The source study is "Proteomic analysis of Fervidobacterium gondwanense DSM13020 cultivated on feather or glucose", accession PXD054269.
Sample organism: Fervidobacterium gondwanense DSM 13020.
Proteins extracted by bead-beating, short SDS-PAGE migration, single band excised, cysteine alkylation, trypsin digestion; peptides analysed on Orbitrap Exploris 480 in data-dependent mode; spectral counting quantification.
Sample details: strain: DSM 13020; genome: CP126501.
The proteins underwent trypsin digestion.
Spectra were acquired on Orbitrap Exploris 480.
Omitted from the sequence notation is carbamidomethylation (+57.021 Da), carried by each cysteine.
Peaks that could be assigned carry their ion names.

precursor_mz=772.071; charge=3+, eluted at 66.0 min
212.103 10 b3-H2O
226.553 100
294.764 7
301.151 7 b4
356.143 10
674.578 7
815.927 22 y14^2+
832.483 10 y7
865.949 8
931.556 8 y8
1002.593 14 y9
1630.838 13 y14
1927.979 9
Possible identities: {"AGTAANVVPEECIAVLETDKVK": 0.60}
Neutral mass: 2313.191 Da